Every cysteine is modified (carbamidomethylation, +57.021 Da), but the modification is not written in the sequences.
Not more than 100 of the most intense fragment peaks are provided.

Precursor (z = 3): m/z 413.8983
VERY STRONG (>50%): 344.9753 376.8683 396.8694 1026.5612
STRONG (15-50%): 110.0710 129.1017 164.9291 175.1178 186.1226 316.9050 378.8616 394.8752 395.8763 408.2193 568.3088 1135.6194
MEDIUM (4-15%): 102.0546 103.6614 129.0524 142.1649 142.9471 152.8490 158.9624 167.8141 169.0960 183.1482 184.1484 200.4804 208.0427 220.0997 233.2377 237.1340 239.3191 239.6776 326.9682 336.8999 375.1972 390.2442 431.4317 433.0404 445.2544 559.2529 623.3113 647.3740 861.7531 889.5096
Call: NVHELEKSKR
Certainty: 98%
Modified residues: none; Chemical formula: C52H90N18O17; Calculated mass: 1238.6731 Da; Error: -0.1 ppm; Cleavages seen: 5 of 9; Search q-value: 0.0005; Order not fixed by the main ion series: N1-V2, E4-L5, E6-K7, S8-K9
What each peak is: {"y1": 175.1178, "y3": 390.2442, "y5": 647.3740, "y7": 889.5096, "y7^2": 445.2544, "y8": 1026.5612, "a2": 186.1226, "prec-NH3^3": 408.2193, "immonium E": 102.0546, "immonium H": 110.0710}

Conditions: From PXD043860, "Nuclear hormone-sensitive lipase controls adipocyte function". The sample comes from Homo sapiens. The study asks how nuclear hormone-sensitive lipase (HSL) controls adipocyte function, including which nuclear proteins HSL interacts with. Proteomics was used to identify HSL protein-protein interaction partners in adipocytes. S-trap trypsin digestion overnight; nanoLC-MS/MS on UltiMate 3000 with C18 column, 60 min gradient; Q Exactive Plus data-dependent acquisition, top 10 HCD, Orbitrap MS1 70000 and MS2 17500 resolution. The enzyme used for digestion was trypsin. Fragment peaks have been charge-reduced to 1+ wherever their charge could be determined.